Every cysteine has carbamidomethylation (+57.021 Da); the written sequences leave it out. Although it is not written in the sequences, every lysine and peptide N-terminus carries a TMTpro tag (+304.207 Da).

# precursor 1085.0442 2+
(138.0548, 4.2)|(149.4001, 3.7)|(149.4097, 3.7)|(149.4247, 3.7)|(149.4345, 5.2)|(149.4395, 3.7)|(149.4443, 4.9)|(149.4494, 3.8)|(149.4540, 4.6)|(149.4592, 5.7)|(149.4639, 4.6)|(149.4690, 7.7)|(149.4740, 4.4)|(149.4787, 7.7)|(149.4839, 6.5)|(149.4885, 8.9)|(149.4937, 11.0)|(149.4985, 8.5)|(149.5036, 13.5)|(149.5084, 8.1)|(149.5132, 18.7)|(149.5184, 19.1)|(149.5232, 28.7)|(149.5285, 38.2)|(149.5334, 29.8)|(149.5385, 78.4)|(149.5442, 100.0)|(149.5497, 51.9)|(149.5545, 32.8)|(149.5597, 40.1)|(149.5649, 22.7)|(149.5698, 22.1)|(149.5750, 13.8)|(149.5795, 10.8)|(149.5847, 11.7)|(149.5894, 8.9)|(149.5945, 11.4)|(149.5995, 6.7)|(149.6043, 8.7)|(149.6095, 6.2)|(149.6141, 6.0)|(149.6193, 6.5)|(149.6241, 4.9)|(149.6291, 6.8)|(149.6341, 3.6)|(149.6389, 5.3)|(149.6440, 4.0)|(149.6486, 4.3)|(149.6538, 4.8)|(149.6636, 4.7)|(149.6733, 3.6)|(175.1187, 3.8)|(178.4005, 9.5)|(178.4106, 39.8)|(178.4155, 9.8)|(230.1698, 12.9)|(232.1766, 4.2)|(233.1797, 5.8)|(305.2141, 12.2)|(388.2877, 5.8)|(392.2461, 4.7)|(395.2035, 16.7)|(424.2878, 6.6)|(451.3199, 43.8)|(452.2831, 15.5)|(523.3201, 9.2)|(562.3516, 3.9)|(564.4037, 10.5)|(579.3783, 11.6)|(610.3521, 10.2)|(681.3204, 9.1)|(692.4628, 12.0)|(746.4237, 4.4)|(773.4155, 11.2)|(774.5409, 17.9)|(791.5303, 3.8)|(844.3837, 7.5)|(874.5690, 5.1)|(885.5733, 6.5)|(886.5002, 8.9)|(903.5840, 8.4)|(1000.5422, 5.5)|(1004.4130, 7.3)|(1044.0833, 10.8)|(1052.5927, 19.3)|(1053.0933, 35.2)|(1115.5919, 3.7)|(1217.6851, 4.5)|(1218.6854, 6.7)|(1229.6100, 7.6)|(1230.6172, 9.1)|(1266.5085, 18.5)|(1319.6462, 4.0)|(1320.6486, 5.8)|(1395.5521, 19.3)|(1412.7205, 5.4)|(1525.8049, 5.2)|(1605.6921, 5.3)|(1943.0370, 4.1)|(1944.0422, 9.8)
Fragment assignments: y1 +K (451.3199), y2 +L (564.4037), y4 +PL (774.5409), y5 +E (903.5840), b1 +S (392.2461), b3 +CE (681.3204), b4 +Y (844.3837), b5 +C (1004.4130), b7 +FD (1266.5085), b8 +E (1395.5521), b10 +PL (1605.6921), y5-H2O (885.5733), whole tag (305.2141)
Candidate: SCEYCFDEPLLK
Conf.: fairly confident
Runners-up: none close
Formula: C84[13C]14H151N17[15N]4O29S2 | Error: -1.9 ppm | Matched intensity: 14% | Cleavages seen: 8 of 11 | Source protein: Serine/threonine-protein kinase Chk2 (CHEK2, O96017) | Protein positions: 120-131 | Organism: Homo sapiens | Observed mass: 2168.074 Da | Residues whose order the peaks leave open: C2-E3, F6-D7, P9-L10
Looks chimeric with: FASYINNDM[Oxidation]VLQK, 2+, precursor 1084.09. Ions: b2 (523.3201), y2 (579.3783), b3 (610.3521), y3 (692.4628), b4 (773.4155), y4 (791.5303), b5 (886.5002), b6 (1000.5422), b8 (1229.6100)

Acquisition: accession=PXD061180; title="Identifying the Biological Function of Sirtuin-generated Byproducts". The sample was taken from Homo sapiens. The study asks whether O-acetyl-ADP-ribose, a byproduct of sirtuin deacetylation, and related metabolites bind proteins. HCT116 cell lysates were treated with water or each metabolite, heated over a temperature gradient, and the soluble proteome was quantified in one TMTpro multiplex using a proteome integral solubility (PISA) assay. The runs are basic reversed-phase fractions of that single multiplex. Sample details: strain: HCT116; material: cell lysate; extract: soluble fraction after 48-58 °C heat gradient; multiplexed treatments: water control, O-acetyl-ADP-ribose, ADP-ribose, nicotinamide, NAD, AMP (1 mM each). Proteolytic enzyme: trypsin. Data were collected with HCD fragmentation on Orbitrap Fusion Lumos.